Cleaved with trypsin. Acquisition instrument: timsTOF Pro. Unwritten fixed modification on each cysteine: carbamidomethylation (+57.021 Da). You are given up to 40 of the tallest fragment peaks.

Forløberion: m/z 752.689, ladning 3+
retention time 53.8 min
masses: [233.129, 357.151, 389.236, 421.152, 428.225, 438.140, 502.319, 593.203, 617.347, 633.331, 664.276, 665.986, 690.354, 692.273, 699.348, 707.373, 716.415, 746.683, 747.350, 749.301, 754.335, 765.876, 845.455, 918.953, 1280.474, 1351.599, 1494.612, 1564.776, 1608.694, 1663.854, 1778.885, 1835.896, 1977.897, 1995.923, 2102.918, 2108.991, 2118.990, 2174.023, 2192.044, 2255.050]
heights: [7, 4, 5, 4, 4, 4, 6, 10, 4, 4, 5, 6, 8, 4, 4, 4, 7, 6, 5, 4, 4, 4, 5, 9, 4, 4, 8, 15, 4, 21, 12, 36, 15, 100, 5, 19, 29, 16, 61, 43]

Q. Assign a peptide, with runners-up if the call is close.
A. M(ox)LCGDVGQNKYEEVDLIEK, 99%

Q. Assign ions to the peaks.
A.
- 233.129: a2
- 389.236: y3
- 421.152: b3
- 428.225: internal GQNK
- 502.319: y4
- 593.203: b5
- 617.347: y5
- 633.331: y10^2+
- 664.276: a6
- 690.354: y11^2+
- 692.273: b6
- 716.415: y6
- 746.683: precursor-H2O^3+
- 749.301: b7
- 845.455: y7
- 1564.776: y13
- 1663.854: y14
- 1778.885: y15
- 1835.896: y16
- 1977.897: y17-H2O
- 1995.923: y17
- 2108.991: y18

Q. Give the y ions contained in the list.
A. y3, y4, y5, y6, y7, y10, y11, y13, y14, y15, y16, y17 and y18.

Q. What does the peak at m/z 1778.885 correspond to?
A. You are looking at y15 at m/z 1778.885, which corresponds to the last 15 residues (DVGQNKYEEVDLIEK), charge 1+.